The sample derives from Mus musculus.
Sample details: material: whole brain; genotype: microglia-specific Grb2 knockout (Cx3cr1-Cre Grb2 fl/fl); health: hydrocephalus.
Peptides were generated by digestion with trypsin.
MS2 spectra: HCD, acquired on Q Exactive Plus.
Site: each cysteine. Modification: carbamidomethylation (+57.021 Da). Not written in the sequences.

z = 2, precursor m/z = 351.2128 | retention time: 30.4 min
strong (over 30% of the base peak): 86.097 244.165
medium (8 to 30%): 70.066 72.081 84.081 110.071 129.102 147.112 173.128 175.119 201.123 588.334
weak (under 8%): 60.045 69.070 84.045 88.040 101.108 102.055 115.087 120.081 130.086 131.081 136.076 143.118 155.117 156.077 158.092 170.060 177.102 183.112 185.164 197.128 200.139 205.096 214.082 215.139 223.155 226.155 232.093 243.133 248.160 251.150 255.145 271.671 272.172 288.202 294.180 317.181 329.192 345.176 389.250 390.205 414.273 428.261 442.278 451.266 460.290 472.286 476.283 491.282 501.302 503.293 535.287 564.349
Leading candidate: SLGPVTK - likely
Peak identities: 60.045 is a1 | 70.066 is imm(P) | 72.081 is imm(V) | 84.081 is imm(K-NH3) | 86.097 is imm(L/I) | 101.108 is imm(K) | 129.102 is y1-H2O | 130.086 is y1-NH3 | 147.112 is y1 | 173.128 is a2 | 183.112 is b2-H2O | 197.128 is internal-PV | 201.123 is b2 | 248.160 is y2 | 501.302 is y5